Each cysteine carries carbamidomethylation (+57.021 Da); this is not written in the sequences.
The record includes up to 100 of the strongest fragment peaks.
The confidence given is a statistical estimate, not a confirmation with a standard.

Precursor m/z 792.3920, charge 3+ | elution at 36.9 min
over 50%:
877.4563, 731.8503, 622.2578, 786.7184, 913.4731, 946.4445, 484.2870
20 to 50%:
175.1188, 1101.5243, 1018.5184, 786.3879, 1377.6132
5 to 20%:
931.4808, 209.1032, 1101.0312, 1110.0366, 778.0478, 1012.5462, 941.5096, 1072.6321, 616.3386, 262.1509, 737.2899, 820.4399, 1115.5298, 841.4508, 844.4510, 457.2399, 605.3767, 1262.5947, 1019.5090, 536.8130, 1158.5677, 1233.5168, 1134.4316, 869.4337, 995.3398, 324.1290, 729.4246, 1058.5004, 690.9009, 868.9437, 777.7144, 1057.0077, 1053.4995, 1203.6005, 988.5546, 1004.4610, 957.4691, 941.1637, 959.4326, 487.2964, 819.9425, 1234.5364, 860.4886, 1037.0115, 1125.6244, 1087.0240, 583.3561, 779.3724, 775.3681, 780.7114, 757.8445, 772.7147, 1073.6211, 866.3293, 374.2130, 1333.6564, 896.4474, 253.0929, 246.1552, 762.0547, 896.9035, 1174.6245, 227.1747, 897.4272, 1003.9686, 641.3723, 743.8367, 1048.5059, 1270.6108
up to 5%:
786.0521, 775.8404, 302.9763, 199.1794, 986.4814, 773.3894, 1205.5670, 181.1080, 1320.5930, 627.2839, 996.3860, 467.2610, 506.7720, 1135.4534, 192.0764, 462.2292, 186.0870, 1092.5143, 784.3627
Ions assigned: 175.1188 [y1 +R] | 462.2292 [y4 +GTE] | 622.2578 [y5 +C] | 737.2899 [y6 +D] | 866.3293 [y7 +E] | 731.8503 [y12++] | 896.9035 [y15++ +SQD] | 946.4445 [y16++ +V] | 1053.4995 [y18++ +VD] | 1110.0366 [y19++ +L] | 484.2870 [b4] | 583.3561 [b5 +V] | 913.4731 [b8 +SQD] | 457.2399 [b8++] | 1012.5462 [b9 +V] | 506.7720 [b9++] | 1125.6244 [b10 +I] | 690.9009 [b12++ +VR] | 819.9425 [b14++ +EE] | 877.4563 [b15++ +D] | 957.4691 [b16++ +C] | 1101.0312 [b19++ +GTE] | 1233.5168 [y10-NH3] | 1101.5243 [y19-NH3++] | 467.2610 [b4-NH3] | 896.4474 [b8-NH3] | 868.9437 [b15-NH3++] | 1092.5143 [b19-NH3++] | 786.3879 [precursor-H2O+++] | 786.7184 [precursor-NH3+++] | 820.4399 [b14++ 13C]
Possible identities:
- RLVDVSQDVIVREEDCGTER	99%
Formula: C96H163N31O37S
Mass error: -0.2 ppm
Share of listed intensity explained: 59%
Bonds covered: 13 of 19
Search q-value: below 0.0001
From protein: DNA-directed RNA polymerase subunit beta' (rpoC, Q0RRS9)
Protein's organism: Frankia alni
Measured neutral mass: 2374.154 Da
Residues the ladder does not order: V3-D4, S6-D8, V11-R12, G17-E19
Another precursor seems to contribute: ILIHQPSAQGEGQSSDIEIQAR (3+), giving 227.1747 [b2] | 246.1552 [y2] | 374.2130 [y3] | 487.2964 [y4] | 605.3767 [b5] | 616.3386 [y5] | 729.4246 [y6] | 844.4510 [y7] | 931.4808 [y8] | 988.5546 [b9] | 1018.5184 [y9] | 1174.6245 [b11] | 1203.6005 [y11]

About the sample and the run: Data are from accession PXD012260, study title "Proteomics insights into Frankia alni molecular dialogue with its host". The biological material was derived from Frankia alni ACN14a. Sample conditions: strain: ACN14a. The digesting enzyme was trypsin. For these measurements the instrument was Q Exactive.